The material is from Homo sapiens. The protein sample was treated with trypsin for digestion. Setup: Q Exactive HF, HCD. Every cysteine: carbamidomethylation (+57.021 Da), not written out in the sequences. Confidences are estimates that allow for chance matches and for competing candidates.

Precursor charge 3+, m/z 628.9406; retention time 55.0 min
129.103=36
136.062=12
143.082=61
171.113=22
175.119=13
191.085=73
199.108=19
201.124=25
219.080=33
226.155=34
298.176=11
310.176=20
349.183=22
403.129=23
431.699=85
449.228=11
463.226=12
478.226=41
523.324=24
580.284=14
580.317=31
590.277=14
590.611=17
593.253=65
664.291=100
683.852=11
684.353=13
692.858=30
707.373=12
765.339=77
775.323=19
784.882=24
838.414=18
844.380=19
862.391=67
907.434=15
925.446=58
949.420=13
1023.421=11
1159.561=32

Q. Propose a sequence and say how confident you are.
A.
#1 SMS(+79.97)DPKPLSPTADESSR: 98%

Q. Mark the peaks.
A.
175.119 → y1
349.183 → y3
478.226 → y4
593.253 → y5
664.291 → y6
765.339 → y7
862.391 → y8
431.699 → y8^2
949.420 → y9
1159.561 → y11
580.284 → y11^2
692.858 → y13^2
219.080 → b2
1023.421 → b9
844.380 → y8-H2O
683.852 → y13-H2O^2
784.882 → y15-H3PO4^2
403.129 → b4-H3PO4
838.414 → b8-H3PO4
925.446 → b9-H3PO4
463.226 → b9-H3PO4^2
191.085 → a2
171.113 → int(PT-CO)
199.108 → int(PT)
201.124 → int(LS)
226.155 → int(PK)
298.176 → int(PLS)
523.324 → int(PKPLS)
684.353 → y13-H2O^2 13C

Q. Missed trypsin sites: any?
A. It has none.

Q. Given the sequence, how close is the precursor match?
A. Calculation gives m/z 628.9397, hence an error of +1.5 ppm.

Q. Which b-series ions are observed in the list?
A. b2 and b9.